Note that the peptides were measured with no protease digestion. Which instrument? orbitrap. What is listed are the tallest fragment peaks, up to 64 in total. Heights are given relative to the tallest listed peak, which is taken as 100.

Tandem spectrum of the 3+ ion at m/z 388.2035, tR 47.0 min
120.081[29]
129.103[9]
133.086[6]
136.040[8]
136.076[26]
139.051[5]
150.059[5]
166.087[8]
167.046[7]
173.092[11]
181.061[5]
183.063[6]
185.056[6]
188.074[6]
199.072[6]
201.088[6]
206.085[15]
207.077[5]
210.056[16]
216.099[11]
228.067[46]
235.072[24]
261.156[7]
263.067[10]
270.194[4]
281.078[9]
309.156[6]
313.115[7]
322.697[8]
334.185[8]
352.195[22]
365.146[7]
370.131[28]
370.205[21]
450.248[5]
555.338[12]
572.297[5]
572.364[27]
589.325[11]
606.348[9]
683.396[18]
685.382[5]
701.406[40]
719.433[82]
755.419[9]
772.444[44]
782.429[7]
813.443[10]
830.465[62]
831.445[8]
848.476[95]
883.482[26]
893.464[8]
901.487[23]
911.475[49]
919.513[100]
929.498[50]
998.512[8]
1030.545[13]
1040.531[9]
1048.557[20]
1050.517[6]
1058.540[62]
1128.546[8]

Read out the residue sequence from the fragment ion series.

Taking the precursor at m/z 388.2035 with its charge of 3+, we get a neutral mass of 1161.589 Da.

y ladder from the C-terminus, baseline water + proton = 19.018:
y1 166.087: +147.069 = F
y3 450.248: +284.161 = a mass that would fit Q + R
y4 606.348: +156.100 = R
y5 719.433: +113.085 = L/I
y6 848.476: +129.043 = E
y7 919.513: +71.037 = A
y8 1048.557: +129.044 = E
From: last y ion; to: whole peptide (MH+); difference: 114.04 = N

Partial sequence: NEAELR{284.161}F. Leu and Ile weigh the same, so both are written L.

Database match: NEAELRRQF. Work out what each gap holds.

The gap of 284.161 is RQ, calculated 284.160.
Total: 1161.589 Da calculated, 1161.589 Da from the precursor.

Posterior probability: 0.99
Fragment ions: 120.081 imm. F | 166.087 y1 | 216.099 a2 | 450.248 y3 | 555.338 int. ELRR | 589.325 y4-NH3 | 606.348 y4 | 719.433 y5 | 830.465 y6-H2O | 831.445 y6-NH3 | 848.476 y6 | 919.513 y7 | 1030.545 y8-H2O | 1048.557 y8